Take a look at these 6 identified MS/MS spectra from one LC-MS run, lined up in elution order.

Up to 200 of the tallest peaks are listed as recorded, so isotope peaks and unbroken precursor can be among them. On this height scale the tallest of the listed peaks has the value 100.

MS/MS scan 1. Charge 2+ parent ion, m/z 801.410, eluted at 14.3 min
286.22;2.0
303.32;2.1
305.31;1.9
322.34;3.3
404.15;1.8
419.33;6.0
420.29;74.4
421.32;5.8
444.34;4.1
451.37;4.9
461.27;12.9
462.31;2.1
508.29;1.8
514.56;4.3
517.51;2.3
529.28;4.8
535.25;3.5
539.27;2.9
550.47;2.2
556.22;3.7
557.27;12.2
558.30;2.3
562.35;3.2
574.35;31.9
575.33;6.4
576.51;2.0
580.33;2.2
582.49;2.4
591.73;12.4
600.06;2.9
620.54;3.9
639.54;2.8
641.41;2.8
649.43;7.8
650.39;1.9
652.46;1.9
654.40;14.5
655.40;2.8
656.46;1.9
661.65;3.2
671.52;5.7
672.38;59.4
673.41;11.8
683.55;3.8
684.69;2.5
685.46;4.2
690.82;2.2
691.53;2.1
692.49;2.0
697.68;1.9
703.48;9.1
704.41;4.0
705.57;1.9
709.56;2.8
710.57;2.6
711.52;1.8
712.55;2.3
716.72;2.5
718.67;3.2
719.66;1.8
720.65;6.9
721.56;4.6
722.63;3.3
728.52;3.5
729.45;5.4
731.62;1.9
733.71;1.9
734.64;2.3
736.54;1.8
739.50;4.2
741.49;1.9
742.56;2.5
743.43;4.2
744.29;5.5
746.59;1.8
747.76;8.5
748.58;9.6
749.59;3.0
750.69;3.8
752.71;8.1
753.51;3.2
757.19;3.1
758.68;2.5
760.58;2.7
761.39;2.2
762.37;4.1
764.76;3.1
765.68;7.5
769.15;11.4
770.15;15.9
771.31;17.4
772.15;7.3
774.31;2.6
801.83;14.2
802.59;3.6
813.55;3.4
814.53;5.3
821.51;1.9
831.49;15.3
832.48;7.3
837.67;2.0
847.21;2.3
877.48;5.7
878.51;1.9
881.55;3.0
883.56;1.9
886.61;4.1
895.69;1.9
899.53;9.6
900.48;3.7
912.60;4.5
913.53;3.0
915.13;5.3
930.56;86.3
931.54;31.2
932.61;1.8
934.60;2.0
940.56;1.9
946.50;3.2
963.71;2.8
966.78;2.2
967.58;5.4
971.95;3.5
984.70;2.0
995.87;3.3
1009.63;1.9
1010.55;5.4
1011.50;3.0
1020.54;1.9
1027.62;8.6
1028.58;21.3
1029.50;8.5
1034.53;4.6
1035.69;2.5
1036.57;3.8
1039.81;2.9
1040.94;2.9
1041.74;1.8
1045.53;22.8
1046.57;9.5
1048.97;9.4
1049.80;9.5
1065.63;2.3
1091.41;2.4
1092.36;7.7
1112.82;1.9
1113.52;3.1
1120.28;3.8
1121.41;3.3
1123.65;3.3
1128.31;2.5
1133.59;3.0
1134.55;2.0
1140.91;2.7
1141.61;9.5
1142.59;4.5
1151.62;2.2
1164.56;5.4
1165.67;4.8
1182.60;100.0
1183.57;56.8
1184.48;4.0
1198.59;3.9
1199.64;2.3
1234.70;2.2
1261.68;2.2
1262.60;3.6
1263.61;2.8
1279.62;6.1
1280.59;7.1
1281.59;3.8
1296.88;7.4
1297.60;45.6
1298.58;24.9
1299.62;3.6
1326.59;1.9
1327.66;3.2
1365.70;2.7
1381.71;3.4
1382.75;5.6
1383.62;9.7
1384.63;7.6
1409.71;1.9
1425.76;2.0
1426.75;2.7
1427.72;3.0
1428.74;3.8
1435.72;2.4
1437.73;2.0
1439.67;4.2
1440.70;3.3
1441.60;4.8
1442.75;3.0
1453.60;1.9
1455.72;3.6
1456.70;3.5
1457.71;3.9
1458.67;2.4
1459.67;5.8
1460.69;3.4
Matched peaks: 461.27 -> y4+ | 574.35 -> y5+ | 703.48 -> y6+ | 831.49 -> y7+ | 930.56 -> y8+ | 1045.53 -> y9+ | 1182.60 -> y10+ | 591.73 -> y10++ | 420.29 -> b1+ | 557.27 -> b2+ | 672.38 -> b3+ | 771.31 -> b4+ | 899.53 -> b5+ | 1028.58 -> b6+ | 1141.61 -> b7+ | 1198.59 -> b8+ | 1427.72 -> b10+ | 286.22 -> y2-NH3+ | 1027.62 -> y9-H2O+ | 654.40 -> b3-H2O+ | 1010.55 -> b6-H2O+ | 743.43 -> a4+ | 421.32 -> b1+ isotope | 462.31 -> y4+ isotope | 558.30 -> b2+ isotope | 575.33 -> y5+ isotope | 655.40 -> b3-H2O+ isotope | 673.41 -> b3+ isotope | 704.41 -> y6+ isotope | 772.15 -> b4+ isotope | 832.48 -> y7+ isotope | 900.48 -> b5+ isotope | 931.54 -> y8+ isotope | 1029.50 -> b6+ isotope | 1046.57 -> y9+ isotope | 1142.59 -> b7+ isotope | 1183.57 -> y10+ isotope | 1199.64 -> b8+ isotope
Best candidate: [iTRAQ8plex]-DHDVQELGTQR
Confidence: confident

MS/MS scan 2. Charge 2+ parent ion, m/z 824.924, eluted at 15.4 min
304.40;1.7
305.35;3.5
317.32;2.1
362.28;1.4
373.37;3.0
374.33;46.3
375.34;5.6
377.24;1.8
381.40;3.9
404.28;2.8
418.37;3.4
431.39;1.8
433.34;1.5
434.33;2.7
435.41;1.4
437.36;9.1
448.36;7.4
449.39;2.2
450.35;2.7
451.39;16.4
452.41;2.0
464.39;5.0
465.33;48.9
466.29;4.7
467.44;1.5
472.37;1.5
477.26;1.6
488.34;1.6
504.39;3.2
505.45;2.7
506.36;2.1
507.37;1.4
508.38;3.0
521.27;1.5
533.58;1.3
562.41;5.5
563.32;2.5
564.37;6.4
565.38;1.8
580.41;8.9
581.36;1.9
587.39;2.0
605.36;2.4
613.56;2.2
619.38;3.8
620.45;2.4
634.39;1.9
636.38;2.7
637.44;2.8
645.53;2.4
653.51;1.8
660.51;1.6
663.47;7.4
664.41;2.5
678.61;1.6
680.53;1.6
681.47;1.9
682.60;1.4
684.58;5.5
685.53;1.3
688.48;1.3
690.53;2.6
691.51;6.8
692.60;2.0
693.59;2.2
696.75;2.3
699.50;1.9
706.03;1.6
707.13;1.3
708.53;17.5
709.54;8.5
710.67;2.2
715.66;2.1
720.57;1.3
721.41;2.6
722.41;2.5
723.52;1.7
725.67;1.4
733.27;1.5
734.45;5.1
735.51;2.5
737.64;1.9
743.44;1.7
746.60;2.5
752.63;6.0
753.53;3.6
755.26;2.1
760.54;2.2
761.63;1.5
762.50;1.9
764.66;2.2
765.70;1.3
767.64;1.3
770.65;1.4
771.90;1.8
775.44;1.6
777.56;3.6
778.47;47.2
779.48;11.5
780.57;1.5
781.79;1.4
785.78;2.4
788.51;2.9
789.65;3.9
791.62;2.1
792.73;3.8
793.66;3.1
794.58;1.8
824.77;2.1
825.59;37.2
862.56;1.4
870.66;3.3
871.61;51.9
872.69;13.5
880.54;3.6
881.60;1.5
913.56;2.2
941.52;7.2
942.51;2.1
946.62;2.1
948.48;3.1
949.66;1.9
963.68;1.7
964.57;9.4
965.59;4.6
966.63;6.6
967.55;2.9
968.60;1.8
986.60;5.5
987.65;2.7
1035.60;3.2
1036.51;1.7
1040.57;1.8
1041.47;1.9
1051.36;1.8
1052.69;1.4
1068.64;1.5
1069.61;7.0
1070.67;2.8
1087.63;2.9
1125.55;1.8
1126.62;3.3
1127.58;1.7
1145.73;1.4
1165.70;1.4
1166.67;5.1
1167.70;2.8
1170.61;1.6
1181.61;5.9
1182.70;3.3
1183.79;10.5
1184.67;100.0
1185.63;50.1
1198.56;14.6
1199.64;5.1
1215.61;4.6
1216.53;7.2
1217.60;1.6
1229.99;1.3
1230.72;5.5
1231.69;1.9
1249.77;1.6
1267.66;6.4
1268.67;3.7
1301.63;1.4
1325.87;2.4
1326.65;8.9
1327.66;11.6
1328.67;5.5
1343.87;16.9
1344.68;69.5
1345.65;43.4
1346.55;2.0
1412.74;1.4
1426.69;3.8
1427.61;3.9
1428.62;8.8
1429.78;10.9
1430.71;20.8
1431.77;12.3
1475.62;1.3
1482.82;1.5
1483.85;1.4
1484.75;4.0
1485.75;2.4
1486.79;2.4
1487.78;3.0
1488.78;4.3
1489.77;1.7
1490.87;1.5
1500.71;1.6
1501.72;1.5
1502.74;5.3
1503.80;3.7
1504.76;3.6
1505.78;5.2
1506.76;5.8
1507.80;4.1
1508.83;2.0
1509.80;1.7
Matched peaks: 451.39 -> y1+ | 580.41 -> y2+ | 708.53 -> y3+ | 871.61 -> y4+ | 986.60 -> y5+ | 1087.63 -> y6+ | 1184.67 -> y7+ | 465.33 -> b1+ | 663.47 -> b3+ | 778.47 -> b4+ | 941.52 -> b5+ | 1198.56 -> b7+ | 434.33 -> y1-NH3+ | 690.53 -> y3-H2O+ | 691.51 -> y3-NH3+ | 1166.67 -> y7-H2O+ | 1181.61 -> b7-NH3+ | 437.36 -> a1+ | 452.41 -> y1+ isotope | 466.29 -> b1+ isotope | 581.36 -> y2+ isotope | 664.41 -> b3+ isotope | 692.60 -> y3-NH3+ isotope | 709.54 -> y3+ isotope | 779.48 -> b4+ isotope | 872.69 -> y4+ isotope | 942.51 -> b5+ isotope | 987.65 -> y5+ isotope | 1182.70 -> b7-NH3+ isotope | 1185.63 -> y7+ isotope | 1199.64 -> b7+ isotope
Best candidate: [iTRAQ8plex]-C[Carbamidomethyl]PTDYQEK[iTRAQ8plex]
Confidence: confident

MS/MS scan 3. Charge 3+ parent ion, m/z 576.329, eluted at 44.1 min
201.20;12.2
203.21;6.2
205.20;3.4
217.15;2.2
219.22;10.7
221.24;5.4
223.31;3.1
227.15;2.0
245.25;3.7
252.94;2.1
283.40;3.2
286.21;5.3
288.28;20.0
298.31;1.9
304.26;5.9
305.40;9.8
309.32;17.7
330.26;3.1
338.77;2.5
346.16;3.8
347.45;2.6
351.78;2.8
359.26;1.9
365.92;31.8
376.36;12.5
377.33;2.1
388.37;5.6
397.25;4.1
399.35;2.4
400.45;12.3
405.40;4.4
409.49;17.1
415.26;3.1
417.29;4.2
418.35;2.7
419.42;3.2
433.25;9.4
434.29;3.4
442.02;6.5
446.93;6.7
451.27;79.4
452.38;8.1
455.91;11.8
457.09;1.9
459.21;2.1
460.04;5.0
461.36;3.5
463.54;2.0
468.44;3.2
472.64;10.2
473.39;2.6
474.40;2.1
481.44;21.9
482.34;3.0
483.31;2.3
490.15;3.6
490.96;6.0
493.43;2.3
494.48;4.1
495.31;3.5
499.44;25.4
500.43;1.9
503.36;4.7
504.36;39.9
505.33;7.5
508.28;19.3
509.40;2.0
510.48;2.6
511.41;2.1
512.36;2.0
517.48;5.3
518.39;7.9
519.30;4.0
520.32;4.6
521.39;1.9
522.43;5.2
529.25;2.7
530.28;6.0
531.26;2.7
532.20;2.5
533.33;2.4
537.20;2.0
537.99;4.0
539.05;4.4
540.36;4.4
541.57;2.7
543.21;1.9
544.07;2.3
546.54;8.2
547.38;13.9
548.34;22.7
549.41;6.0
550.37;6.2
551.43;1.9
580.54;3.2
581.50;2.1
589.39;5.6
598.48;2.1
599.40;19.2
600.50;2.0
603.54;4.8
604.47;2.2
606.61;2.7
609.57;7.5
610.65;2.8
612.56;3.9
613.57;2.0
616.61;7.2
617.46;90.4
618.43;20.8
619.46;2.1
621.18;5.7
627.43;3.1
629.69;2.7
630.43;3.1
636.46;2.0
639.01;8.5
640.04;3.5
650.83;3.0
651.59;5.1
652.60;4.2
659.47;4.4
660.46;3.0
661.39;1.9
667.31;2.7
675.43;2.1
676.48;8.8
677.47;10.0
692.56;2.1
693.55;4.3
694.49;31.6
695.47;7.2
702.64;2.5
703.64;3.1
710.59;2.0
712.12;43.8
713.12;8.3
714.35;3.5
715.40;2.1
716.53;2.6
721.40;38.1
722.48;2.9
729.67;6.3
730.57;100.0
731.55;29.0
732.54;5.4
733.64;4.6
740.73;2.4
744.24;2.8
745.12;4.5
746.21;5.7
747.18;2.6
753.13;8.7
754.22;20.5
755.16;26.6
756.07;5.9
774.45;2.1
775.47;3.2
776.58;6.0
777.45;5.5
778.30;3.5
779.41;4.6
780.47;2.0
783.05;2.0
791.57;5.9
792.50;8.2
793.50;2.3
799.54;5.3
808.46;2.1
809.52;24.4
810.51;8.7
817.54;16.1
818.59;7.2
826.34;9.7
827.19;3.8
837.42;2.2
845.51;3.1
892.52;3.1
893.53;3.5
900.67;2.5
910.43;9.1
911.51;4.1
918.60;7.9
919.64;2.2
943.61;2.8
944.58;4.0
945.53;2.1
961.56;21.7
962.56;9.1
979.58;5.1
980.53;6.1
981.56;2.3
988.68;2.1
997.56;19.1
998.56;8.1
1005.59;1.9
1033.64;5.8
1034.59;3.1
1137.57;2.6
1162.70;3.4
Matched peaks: 451.27 -> y1+ | 694.49 -> y3+ | 809.52 -> y4+ | 910.43 -> y5+ | 455.91 -> y5++ | 997.56 -> y6+ | 499.44 -> y6++ | 376.36 -> b1+ | 504.36 -> b2+ | 617.46 -> b3+ | 730.57 -> b4+ | 365.92 -> b4++ | 817.54 -> b5+ | 409.49 -> b5++ | 918.60 -> b6+ | 1033.64 -> b7+ | 1162.70 -> b8+ | 639.01 -> b9++ | 677.47 -> y3-NH3+ | 792.50 -> y4-NH3+ | 599.40 -> b3-H2O+ | 400.45 -> b5-H2O++ | 676.48 -> y9++ or y3-H2O+ | 377.33 -> b1+ isotope | 452.38 -> y1+ isotope | 505.33 -> b2+ isotope | 618.43 -> b3+ isotope | 695.47 -> y3+ isotope | 731.55 -> b4+ isotope | 793.50 -> y4-NH3+ isotope | 810.51 -> y4+ isotope | 818.59 -> b5+ isotope | 911.51 -> y5+ isotope | 919.64 -> b6+ isotope | 998.56 -> y6+ isotope | 1034.59 -> b7+ isotope
Best candidate: [iTRAQ8plex]-AQIISTDENK[iTRAQ8plex]
Confidence: confident

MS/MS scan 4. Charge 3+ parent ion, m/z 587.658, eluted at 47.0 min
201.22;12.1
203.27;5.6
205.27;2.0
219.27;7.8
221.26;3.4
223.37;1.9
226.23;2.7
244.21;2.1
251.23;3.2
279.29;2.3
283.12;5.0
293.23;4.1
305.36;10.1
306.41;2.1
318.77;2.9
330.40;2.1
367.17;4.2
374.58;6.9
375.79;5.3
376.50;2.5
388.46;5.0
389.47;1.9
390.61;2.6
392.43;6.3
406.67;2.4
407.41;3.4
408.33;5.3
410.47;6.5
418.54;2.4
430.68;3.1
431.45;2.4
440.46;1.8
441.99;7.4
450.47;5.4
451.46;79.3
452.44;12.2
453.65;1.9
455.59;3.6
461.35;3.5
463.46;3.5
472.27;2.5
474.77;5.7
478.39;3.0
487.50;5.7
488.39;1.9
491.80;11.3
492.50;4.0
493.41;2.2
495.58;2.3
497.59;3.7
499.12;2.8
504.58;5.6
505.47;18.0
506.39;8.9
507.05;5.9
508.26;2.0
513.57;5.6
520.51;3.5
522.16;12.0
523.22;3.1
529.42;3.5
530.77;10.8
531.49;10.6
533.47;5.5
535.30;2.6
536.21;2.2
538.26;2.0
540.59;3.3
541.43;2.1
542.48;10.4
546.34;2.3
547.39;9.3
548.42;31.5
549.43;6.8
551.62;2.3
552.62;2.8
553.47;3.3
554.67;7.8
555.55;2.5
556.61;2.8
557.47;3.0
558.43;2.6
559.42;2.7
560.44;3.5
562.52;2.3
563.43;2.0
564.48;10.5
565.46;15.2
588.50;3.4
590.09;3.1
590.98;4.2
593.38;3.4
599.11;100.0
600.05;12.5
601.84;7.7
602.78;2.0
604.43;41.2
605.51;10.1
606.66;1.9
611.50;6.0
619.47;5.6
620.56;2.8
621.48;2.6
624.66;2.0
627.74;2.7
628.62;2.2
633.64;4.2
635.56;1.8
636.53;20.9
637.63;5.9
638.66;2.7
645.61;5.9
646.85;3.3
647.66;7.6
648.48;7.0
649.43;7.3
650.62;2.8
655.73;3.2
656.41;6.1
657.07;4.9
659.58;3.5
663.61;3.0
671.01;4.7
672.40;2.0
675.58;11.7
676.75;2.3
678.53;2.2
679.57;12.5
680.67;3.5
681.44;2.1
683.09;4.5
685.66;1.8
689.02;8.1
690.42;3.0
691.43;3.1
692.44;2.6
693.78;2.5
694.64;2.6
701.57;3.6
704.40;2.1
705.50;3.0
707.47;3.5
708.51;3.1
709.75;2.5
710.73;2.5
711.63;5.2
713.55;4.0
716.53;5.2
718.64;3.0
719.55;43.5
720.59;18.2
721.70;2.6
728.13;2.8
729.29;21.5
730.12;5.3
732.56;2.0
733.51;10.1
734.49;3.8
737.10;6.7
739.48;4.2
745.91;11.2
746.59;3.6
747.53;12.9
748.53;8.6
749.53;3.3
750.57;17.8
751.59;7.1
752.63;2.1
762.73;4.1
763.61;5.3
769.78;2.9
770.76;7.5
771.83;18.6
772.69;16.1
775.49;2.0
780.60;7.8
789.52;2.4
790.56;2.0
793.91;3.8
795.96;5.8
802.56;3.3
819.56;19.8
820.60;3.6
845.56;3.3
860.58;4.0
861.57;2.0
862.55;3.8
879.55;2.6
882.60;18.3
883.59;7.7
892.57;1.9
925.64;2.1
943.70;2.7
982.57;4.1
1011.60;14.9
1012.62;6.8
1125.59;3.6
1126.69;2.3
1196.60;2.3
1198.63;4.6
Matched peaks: 451.46 -> y1+ | 565.46 -> y2+ | 636.53 -> y3+ | 750.57 -> y4+ | 879.55 -> y5+ | 522.16 -> y6++ | 392.43 -> b1+ | 505.47 -> b2+ | 604.43 -> b3+ | 719.55 -> b4+ | 882.60 -> b5+ | 1011.60 -> b6+ | 599.11 -> b8++ | 547.39 -> y2-H2O+ | 548.42 -> y2-NH3+ | 733.51 -> y4-NH3+ | 452.44 -> y1+ isotope | 549.43 -> y2-NH3+ isotope | 605.51 -> b3+ isotope | 637.63 -> y3+ isotope | 720.59 -> b4+ isotope | 734.49 -> y4-NH3+ isotope | 751.59 -> y4+ isotope | 883.59 -> b5+ isotope | 1012.62 -> b6+ isotope
Best candidate: [iTRAQ8plex]-SLVDYENANK[iTRAQ8plex]
Confidence: confident

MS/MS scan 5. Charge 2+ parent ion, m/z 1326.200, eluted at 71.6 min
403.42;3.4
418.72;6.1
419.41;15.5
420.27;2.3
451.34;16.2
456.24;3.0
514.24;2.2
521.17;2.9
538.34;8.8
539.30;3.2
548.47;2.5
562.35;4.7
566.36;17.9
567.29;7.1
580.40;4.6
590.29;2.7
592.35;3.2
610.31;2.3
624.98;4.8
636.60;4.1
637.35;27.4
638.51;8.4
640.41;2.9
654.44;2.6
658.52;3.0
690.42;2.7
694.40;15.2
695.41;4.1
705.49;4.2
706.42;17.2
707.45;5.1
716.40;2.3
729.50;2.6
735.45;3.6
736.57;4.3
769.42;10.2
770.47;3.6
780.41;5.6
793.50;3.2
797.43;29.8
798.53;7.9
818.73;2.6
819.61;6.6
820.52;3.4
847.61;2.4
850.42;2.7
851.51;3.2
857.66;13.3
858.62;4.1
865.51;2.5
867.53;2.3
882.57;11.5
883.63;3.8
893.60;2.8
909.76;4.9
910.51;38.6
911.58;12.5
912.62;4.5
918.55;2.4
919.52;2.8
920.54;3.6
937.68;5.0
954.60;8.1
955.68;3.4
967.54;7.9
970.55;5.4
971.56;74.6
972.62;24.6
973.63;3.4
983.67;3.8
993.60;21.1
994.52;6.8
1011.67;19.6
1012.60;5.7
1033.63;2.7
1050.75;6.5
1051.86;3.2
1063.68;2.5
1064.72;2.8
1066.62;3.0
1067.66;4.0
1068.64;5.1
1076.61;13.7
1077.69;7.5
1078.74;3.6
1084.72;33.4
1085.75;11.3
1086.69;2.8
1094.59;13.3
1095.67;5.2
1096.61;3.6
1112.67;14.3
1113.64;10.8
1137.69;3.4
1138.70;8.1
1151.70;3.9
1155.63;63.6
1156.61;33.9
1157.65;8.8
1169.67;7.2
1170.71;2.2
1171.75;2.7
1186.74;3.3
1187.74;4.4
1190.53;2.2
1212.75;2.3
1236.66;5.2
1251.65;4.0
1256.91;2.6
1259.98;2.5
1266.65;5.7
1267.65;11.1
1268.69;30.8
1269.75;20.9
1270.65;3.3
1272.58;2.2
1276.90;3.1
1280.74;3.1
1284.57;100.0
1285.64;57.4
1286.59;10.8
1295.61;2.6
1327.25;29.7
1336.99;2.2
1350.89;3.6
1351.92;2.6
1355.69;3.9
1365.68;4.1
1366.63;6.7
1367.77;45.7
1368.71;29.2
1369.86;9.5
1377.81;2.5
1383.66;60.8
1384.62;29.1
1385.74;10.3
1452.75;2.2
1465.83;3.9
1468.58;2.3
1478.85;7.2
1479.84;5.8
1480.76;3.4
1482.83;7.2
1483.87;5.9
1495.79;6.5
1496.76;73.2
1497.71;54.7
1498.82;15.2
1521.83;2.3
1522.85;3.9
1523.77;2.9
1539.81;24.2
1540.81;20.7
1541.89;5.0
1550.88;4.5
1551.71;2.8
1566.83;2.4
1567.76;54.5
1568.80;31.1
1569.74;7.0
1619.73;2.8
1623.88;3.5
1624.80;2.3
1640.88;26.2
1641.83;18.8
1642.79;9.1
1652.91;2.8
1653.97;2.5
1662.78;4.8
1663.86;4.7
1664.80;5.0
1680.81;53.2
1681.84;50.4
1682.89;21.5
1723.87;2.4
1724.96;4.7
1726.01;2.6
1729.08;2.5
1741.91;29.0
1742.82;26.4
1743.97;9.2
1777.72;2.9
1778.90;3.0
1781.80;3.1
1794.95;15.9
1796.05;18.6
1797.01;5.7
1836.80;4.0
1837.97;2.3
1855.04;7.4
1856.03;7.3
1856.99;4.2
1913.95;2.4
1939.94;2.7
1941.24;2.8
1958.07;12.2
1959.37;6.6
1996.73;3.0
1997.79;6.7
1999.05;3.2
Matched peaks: 451.34 -> y1+ | 580.40 -> y2+ | 694.40 -> y3+ | 971.56 -> y5+ | 1084.72 -> y6+ | 1155.63 -> y7+ | 1268.69 -> y8+ | 1367.77 -> y9+ | 1482.83 -> y10+ | 1539.81 -> y11+ | 1640.88 -> y12+ | 1741.91 -> y13+ | 1855.04 -> y14+ | 419.41 -> b1+ | 566.36 -> b2+ | 637.35 -> b3+ | 797.43 -> b4+ | 910.51 -> b5+ | 1011.67 -> b6+ | 1112.67 -> b7+ | 1169.67 -> b8+ | 1284.57 -> b9+ | 1383.66 -> b10+ | 1496.76 -> b11+ | 1567.76 -> b12+ | 1680.81 -> b13+ | 1794.95 -> b14+ | 1958.07 -> b15+ | 562.35 -> y2-H2O+ | 1066.62 -> y6-H2O+ | 1251.65 -> y8-NH3+ | 1521.83 -> y11-H2O+ | 1623.88 -> y12-NH3+ | 1723.87 -> y13-H2O+ | 780.41 -> b4-NH3+ | 993.60 -> b6-H2O+ | 1094.59 -> b7-H2O+ | 1266.65 -> b9-H2O+ | 1267.65 -> b9-NH3+ | 1365.68 -> b10-H2O+ | 1366.63 -> b10-NH3+ | 1478.85 -> b11-H2O+ | 1939.94 -> b15-H2O+ | 538.34 -> a2+ | 769.42 -> a4+ | 420.27 -> b1+ isotope | 567.29 -> b2+ isotope | 638.51 -> b3+ isotope | 695.41 -> y3+ isotope | 798.53 -> b4+ isotope | 911.58 -> b5+ isotope | 972.62 -> y5+ isotope | 1012.60 -> b6+ isotope | 1085.75 -> y6+ isotope | 1113.64 -> b7+ isotope | 1156.61 -> y7+ isotope | 1170.71 -> b8+ isotope | 1269.75 -> y8+ isotope | 1285.64 -> b9+ isotope | 1368.71 -> y9+ isotope | 1384.62 -> b10+ isotope | 1479.84 -> b11-H2O+ isotope | 1483.87 -> y10+ isotope | 1497.71 -> b11+ isotope | 1540.81 -> y11+ isotope | 1568.80 -> b12+ isotope | 1624.80 -> y12-NH3+ isotope | 1641.83 -> y12+ isotope | 1681.84 -> b13+ isotope | 1742.82 -> y13+ isotope | 1796.05 -> b14+ isotope | 1856.03 -> y14+ isotope
Best candidate: [iTRAQ8plex]-NFAC[Carbamidomethyl]LTTGDVIAINYNEK[iTRAQ8plex]
Confidence: confident

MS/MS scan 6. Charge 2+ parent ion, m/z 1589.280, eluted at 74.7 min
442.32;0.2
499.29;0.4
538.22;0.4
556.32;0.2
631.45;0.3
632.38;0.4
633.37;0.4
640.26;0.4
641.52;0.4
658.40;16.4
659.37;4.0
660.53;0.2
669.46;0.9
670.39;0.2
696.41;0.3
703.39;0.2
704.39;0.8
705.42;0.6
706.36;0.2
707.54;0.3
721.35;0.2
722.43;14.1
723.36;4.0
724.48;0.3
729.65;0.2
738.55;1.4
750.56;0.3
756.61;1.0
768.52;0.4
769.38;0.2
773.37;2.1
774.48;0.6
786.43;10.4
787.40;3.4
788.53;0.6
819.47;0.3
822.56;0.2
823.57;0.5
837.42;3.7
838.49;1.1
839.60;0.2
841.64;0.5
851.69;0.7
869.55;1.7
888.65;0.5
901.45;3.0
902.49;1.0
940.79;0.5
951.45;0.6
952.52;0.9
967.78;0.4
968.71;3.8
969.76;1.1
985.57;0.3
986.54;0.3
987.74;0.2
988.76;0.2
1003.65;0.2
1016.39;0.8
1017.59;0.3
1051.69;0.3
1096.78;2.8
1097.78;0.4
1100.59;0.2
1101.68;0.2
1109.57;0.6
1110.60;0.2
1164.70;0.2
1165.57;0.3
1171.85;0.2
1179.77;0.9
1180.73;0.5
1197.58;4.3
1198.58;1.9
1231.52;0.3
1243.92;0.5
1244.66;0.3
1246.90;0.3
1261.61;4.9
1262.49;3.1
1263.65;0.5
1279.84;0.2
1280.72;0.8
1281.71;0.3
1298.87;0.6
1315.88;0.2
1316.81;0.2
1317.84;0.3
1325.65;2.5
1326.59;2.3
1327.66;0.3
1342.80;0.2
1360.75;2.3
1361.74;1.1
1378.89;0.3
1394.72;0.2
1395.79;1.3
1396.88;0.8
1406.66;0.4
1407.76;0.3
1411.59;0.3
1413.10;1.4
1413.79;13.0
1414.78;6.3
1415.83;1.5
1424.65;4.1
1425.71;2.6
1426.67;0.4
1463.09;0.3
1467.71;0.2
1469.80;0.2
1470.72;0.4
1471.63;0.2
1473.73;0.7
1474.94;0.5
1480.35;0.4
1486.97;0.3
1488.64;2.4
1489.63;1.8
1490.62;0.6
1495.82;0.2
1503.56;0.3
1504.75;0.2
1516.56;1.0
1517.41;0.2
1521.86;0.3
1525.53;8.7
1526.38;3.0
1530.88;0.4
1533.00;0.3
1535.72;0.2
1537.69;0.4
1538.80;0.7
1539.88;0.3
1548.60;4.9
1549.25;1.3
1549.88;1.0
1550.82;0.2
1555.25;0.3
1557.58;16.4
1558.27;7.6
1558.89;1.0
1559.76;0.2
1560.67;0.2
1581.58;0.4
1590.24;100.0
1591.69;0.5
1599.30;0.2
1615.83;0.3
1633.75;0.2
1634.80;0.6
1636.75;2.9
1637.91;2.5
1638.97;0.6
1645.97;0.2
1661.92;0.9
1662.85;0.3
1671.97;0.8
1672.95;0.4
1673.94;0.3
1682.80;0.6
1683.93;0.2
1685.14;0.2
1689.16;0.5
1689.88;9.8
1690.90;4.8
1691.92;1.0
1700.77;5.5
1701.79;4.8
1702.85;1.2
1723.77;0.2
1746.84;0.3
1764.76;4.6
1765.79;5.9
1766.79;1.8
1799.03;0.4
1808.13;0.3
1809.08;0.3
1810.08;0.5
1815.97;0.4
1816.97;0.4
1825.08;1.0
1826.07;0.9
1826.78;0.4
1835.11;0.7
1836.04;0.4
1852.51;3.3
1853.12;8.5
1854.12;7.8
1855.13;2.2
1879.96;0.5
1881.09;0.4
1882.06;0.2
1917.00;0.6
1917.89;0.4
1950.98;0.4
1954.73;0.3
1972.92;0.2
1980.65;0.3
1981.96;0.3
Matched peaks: 786.43 -> y6+ | 901.45 -> y7+ | 1016.39 -> y8+ | 1325.65 -> y11+ | 1488.64 -> y12+ | 1764.76 -> y14+ | 1879.96 -> y15+ | 499.29 -> b2+ | 669.46 -> b4+ | 756.61 -> b5+ | 869.55 -> b6+ | 968.71 -> b7+ | 1096.78 -> b8+ | 1197.58 -> b9+ | 1298.87 -> b10+ | 1413.79 -> b11+ | 1689.88 -> b13+ | 1853.12 -> b14+ | 1470.72 -> y12-H2O+ | 538.22 -> b3-H2O+ | 738.55 -> b5-H2O+ | 1179.77 -> b9-H2O+ | 1280.72 -> b10-H2O+ | 1395.79 -> b11-H2O+ | 1558.89 -> b12-H2O+ | 1671.97 -> b13-H2O+ | 1835.11 -> b14-H2O+ | 641.52 -> a4+ | 841.64 -> a6+ | 670.39 -> b4+ isotope | 787.40 -> y6+ isotope | 902.49 -> y7+ isotope | 969.76 -> b7+ isotope | 1097.78 -> b8+ isotope | 1198.58 -> b9+ isotope | 1326.59 -> y11+ isotope | 1396.88 -> b11-H2O+ isotope | 1414.78 -> b11+ isotope | 1471.63 -> y12-H2O+ isotope | 1489.63 -> y12+ isotope | 1559.76 -> b12-H2O+ isotope | 1672.95 -> b13-H2O+ isotope | 1690.90 -> b13+ isotope | 1765.79 -> y14+ isotope | 1836.04 -> b14-H2O+ isotope | 1854.12 -> b14+ isotope | 1881.09 -> y15+ isotope
Best candidate: [iTRAQ8plex]-HGGLSLVQTTDYIYPIVDDPYM[Oxidation]M[Oxidation]GR
Confidence: confident

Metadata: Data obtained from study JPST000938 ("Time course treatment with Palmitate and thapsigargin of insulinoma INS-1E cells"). The sample was prepared from Rattus rattus. Conditions of this sample: material: INS-1E insulinoma cells; strain: INS-1E. Protein digestion was performed with trypsin. Instrument: LTQ Orbitrap Velos, CID. MS2 resolution: low (0.5 m/z tolerance).